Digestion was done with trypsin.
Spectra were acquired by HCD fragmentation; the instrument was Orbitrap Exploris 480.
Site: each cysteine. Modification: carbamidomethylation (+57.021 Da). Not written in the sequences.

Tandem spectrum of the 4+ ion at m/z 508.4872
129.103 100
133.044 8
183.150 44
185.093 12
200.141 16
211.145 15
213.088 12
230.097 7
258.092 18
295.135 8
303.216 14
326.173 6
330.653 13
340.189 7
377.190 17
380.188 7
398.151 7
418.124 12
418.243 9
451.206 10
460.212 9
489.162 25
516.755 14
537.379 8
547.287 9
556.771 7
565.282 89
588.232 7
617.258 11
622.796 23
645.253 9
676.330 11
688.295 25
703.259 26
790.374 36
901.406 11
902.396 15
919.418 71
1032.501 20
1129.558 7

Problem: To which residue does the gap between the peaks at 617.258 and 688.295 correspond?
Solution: With a residue mass of 71.037, alanine (A) matches the gap of 71.037.

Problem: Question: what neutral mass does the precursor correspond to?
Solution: The calculation (m/z − 1.00728) × 4 returns 2029.920 Da.

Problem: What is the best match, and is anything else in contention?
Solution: AKPCCAVDPIENEEDRK
Confidence: 0.99

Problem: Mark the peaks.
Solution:
129.103  y1-H2O
133.044  imm(C(cam))
183.150  PI-CO internal
185.093  DP-CO internal
200.141  b2
211.145  PI internal
213.088  DP internal
230.097  PC-CO internal
258.092  PC internal
303.216  y2
326.173  DPI internal
340.189  PIE internal
377.190  y9+++
418.124  PCC internal
418.243  y3
451.206  y7-H2O++
460.212  y7++
489.162  PCCA internal
516.755  y8++
547.287  y4
556.771  b10++
565.282  y9++
588.232  PCCAV internal
617.258  b5
622.796  y10++
676.330  y5
688.295  b6
703.259  PCCAVD internal
790.374  y6
901.406  y7-H2O
902.396  b8
919.418  y7
1032.501  y8
1129.558  y9

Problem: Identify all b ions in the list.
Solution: b2, b5, b6, b8 and b10.

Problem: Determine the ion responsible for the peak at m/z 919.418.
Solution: The peak at m/z 919.418 is the ion y7, which here means the last 7 residues (ENEEDRK), charge 1+.